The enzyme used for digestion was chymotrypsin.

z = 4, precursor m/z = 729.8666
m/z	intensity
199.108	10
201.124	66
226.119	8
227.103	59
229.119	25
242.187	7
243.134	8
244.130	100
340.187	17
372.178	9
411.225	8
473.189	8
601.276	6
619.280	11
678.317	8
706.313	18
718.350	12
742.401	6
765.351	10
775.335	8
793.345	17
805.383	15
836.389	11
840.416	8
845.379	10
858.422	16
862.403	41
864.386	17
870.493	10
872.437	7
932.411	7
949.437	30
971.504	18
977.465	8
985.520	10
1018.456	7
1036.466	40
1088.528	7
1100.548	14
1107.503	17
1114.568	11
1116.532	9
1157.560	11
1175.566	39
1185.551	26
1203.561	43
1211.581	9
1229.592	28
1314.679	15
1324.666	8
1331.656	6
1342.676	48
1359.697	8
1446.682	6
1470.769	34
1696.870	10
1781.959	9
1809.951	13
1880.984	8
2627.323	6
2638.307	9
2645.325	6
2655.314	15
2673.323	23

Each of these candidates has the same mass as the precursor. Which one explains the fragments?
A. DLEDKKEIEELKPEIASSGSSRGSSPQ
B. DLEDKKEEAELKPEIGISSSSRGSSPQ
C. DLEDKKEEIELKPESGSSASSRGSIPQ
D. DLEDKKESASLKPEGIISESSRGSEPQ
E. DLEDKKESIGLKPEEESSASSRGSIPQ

The answer is A. Tally of matched b and y ions: 20 for A, 8 for B, 12 for C, 6 for D and 6 for E.

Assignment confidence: 99%
Explained peaks: 244.130 [y2], 718.350 [y7], 805.383 [y8], 862.403 [y9], 949.437 [y10], 1036.466 [y11], 1107.503 [y12], 1446.682 [y15], 229.119 [b2], 473.189 [b4], 858.422 [b7], 971.504 [b8], 1100.548 [b9], 1229.592 [b10], 1342.676 [b11], 1470.769 [b12], 1696.870 [b14], 1809.951 [b15], 1880.984 [b16], 2673.323 [b25], 226.119 [y2-H2O], 227.103 [y2-NH3], 845.379 [y9-NH3], 932.411 [y10-NH3], 1018.456 [y11-H2O], 1203.561 [y13-NH3], 840.416 [b7-H2O], 1211.581 [b10-H2O], 1324.666 [b11-H2O], 2655.314 [b25-H2O], 201.124 [a2], 1314.679 [a11], 1781.959 [a15], 2645.325 [a25], 242.187 [int LK], 243.134 [int LE], 340.187 [int PEI], 372.178 [int EIE], 411.225 [int PEIA]